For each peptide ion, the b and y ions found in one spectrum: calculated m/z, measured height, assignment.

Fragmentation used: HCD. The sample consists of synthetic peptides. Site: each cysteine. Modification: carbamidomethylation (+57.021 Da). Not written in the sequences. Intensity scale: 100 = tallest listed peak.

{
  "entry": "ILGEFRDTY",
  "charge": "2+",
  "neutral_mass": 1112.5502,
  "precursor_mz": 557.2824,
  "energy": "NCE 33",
  "peak_list": [[182.081, 3.0, "y1"], [227.175, 11.8, "b2"], [283.129, 0.8, "y2"], [284.197, 2.3, "b3"], [413.239, 0.3, "b4"], [500.740, 0.8, "y8^2+"], [554.257, 2.2, "y4"], [701.325, 23.1, "y5"], [716.409, 0.3, "b6"], [830.368, 4.9, "y6"], [887.389, 100.0, "y7"], [932.484, 0.7, "b8"], [1000.473, 26.6, "y8"]]
}

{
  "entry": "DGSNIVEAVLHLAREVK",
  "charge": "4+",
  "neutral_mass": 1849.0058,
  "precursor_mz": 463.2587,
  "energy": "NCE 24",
  "peak_list": [[173.056, 6.3, "b2"], [246.181, 3.6, "y2"], [260.088, 2.5, "b3"], [355.557, 1.3, "y9^3+"], [374.131, 7.3, "b4"], [379.236, 4.0, "y10^3+"], [422.251, 4.2, "y11^3+"], [426.756, 7.9, "y7^2+"], [455.273, 25.9, "y12^3+"], [483.298, 10.0, "y8^2+"], [487.215, 24.3, "b5"], [492.968, 1.7, "y13^3+"], [531.325, 1.8, "y4"], [532.832, 7.7, "y9^2+"], [559.993, 8.9, "y15^3+"], [568.351, 32.4, "y10^2+"], [586.283, 1.8, "b6"], [632.872, 100.0, "y11^2+"], [682.406, 33.8, "y12^2+"], [738.948, 7.0, "y13^2+"]]
}

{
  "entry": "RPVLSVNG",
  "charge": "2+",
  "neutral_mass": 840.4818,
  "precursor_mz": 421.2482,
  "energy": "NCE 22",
  "peak_list": [[190.082, 41.8, "y2"], [254.161, 4.1, "b2"], [277.176, 5.8, "b5^2+"], [289.151, 2.6, "y3"], [326.711, 5.3, "b6^2+"], [353.230, 8.4, "b3"], [376.183, 1.4, "y4"], [383.732, 13.0, "b7^2+"], [466.314, 24.7, "b4"], [489.267, 1.0, "y5"], [553.346, 70.3, "b5"], [652.414, 100.0, "b6"], [766.457, 2.1, "b7"]]
}